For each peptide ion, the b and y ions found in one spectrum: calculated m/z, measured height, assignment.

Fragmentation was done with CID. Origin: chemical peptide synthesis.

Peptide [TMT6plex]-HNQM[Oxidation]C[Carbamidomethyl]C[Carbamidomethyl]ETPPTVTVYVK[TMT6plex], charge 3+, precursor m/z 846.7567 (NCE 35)
367.229, 20 b1
376.276, 80 y1
378.687, 10 b4++
475.344, 90 y2
603.239, 100 b7++
609.331, 20 b3
616.876, 1000 y9++
638.407, 300 y3
653.762, 190 b8++
667.400, 30 y10++
702.289, 40 b9++
737.476, 90 y4
750.815, 10 b10++
756.366, 20 b4
801.339, 40 b11++
838.524, 140 y5
850.873, 10 b12++
901.397, 60 b13++
916.397, 10 b5
937.592, 50 y6
950.931, 80 b14++
1032.463, 80 b15++
1038.640, 20 y7
1081.997, 50 b16++
1135.692, 70 y8
1205.470, 30 b7
1232.745, 160 y9
1306.518, 220 b8
1333.793, 20 y10

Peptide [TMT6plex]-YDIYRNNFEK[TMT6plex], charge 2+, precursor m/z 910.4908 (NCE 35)
376.276, 229 y1
393.234, 29 b1
505.318, 57 y2
508.260, 314 b2
621.345, 86 b3
652.387, 57 y3
656.864, 1000 y8++
658.335, 29 b8++
714.378, 114 y9++
722.857, 143 b9++
766.430, 57 y4
784.408, 57 b4
880.473, 343 y5
940.509, 57 b5
1036.574, 29 y6
1054.552, 57 b6
1168.595, 57 b7
1199.637, 57 y7
1312.721, 229 y8
1315.663, 57 b8
1427.748, 86 y9
1444.706, 257 b9

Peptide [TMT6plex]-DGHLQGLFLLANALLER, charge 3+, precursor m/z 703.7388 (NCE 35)
270.142, 10 b3++
304.162, 60 y2
326.684, 20 b4++
345.197, 10 b1
390.714, 140 b5++
417.246, 240 y3
419.224, 350 b6++
475.766, 460 b7++
530.330, 130 y4
539.278, 70 b3
549.301, 900 b8++
580.345, 10 y10++
601.367, 90 y5
605.843, 770 b9++
652.362, 80 b4
662.385, 1000 b10++
715.410, 300 y6
754.925, 150 b12++
780.420, 20 b5
786.447, 490 y7
790.443, 230 b13++
846.985, 580 b14++
883.010, 40 y16++
899.531, 310 y8
903.527, 200 b15++
950.526, 40 b7
968.049, 60 b16++
1012.615, 180 y9
1097.594, 20 b8
1159.683, 140 y10
1210.678, 10 b9
1329.789, 40 y12

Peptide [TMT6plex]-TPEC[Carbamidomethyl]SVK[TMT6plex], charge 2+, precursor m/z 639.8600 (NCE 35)
331.218, 360 b1
361.707, 10 y4++
376.276, 200 y1
474.755, 70 y6++
475.344, 70 y2
557.313, 120 b3
562.376, 130 y3
717.344, 30 b4
722.407, 200 y4
804.376, 60 b5
851.449, 40 y5
903.444, 80 b6
948.502, 1000 y6

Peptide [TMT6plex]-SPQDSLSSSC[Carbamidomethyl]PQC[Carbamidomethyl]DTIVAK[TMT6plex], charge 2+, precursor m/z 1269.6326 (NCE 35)
376.276, 110 y1
447.313, 260 y2
542.314, 80 b3
546.381, 250 y3
657.341, 1000 b4
659.465, 90 y4
744.373, 160 b5
760.513, 590 y5
857.457, 240 b6
875.540, 110 y6
944.489, 200 b7
1031.521, 100 b8
1035.571, 140 y7
1111.535, 330 y18++
1118.553, 140 b9
1163.629, 20 y8
1278.583, 140 b10
1420.713, 250 y10
1503.695, 100 b12
1507.745, 210 y11
1594.777, 200 y12
1663.725, 50 b13
1681.809, 340 y13
1778.752, 330 b14
1794.893, 60 y14
1879.800, 50 b15
1881.925, 640 y15
1992.884, 110 b16
1996.952, 40 y16

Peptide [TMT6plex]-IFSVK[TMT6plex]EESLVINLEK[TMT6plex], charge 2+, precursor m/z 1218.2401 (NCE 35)
376.276, 330 y1
490.323, 160 b2
505.318, 240 y2
529.345, 10 y7++
577.355, 190 b3
618.402, 220 y3
646.387, 50 b7++
676.423, 160 b4
689.903, 70 b8++
701.903, 10 y10++
732.445, 680 y4
746.445, 190 b9++
795.979, 180 b10++
845.529, 660 y5
852.521, 180 b11++
880.532, 220 y11++
909.542, 250 b12++
930.066, 130 y12++
944.598, 520 y6
966.085, 150 b13++
973.582, 320 y13++
1030.606, 290 b14++
1033.681, 470 b5
1047.117, 900 y14++
1057.682, 170 y7
1144.714, 580 y8
1162.724, 600 b6
1273.756, 470 y9
1291.766, 610 b7
1378.798, 290 b8
1402.799, 460 y10
1491.882, 610 b9
1590.951, 1000 b10
1704.035, 810 b11
1760.057, 500 y11
1818.078, 320 b12
1859.125, 120 y12
1931.162, 250 b13
1946.157, 190 y13

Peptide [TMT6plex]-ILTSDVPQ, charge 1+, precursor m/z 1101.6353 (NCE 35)
343.198, 10 y3
456.338, 20 b2
557.386, 30 b3
644.418, 20 b4
759.388, 600 y7
858.513, 1000 b6
955.566, 40 b7

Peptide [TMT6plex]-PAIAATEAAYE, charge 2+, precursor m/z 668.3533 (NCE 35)
311.124, 400 y2
382.161, 67 y3
453.198, 67 y4
511.344, 100 b3
582.241, 133 y5
653.418, 367 b5
683.288, 67 y6
754.325, 133 y7
825.362, 100 y8
883.509, 167 b7
954.546, 333 b8
1025.583, 1000 b9

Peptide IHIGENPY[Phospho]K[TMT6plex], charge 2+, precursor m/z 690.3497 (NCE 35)
251.150, 190 b2
275.653, 20 b5++
364.234, 210 b3
376.276, 170 y1
415.704, 40 y4++
421.256, 30 b4
502.716, 10 b8++
550.298, 190 b5
565.278, 160 y7++
619.305, 70 y2
633.808, 170 y8++
664.341, 700 b6
716.358, 1000 y3
761.394, 20 b7
830.401, 340 y4
959.444, 20 y5
1004.424, 40 b8
1016.465, 360 y6
1129.549, 270 y7

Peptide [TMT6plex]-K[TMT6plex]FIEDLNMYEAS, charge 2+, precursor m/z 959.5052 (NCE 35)
587.428, 30 b1
602.871, 70 b6++
659.892, 490 b7++
725.412, 520 b8++
734.497, 20 b2
806.944, 380 b9++
827.360, 10 y7
847.581, 40 b3
871.465, 1000 b10++
906.984, 630 b11++
976.623, 50 b4
1091.650, 140 b5
1204.734, 60 b6
1318.777, 70 b7
1449.818, 60 b8
1612.881, 10 b9

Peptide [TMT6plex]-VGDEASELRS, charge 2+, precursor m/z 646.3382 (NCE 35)
262.151, 10 y2
329.239, 93 b1
375.235, 567 y3
386.260, 52 b2
501.287, 855 b3
504.278, 21 y4
591.310, 31 y5
593.817, 433 b9++
630.330, 227 b4
662.347, 237 y6
701.367, 165 b5
788.399, 155 b6
791.389, 855 y7
906.416, 41 y8
917.441, 1000 b7
963.438, 289 y9
1030.525, 124 b8